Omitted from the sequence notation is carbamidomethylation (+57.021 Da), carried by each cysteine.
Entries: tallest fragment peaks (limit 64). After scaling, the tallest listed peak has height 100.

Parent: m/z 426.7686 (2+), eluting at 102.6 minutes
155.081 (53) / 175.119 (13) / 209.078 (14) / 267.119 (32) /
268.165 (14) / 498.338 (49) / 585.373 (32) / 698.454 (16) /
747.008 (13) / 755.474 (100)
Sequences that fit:
#1 PGLSPILR: 99%
Modified residues: none | Elemental formula: C39H69N11O10 | Calculated monoisotopic mass: 851.5229 Da | Explained intensity: 82% | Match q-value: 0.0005 | Neutral mass: 851.523 Da | Order not fixed by the main ion series: P5-L7
Annotation:
155.08  b2
175.12  y1
268.17  b3
498.34  y4
585.37  y5
698.45  y6
755.47  y7

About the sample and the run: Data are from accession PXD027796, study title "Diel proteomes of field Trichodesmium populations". Experimental condition: organism: Trichodesmium; material: colonies of mixed morphology; setting: open ocean surface, subtropical Atlantic; extract: SDS protein extract, tryptic digest. The proteins underwent trypsin digestion. The instrument was Q Exactive HF.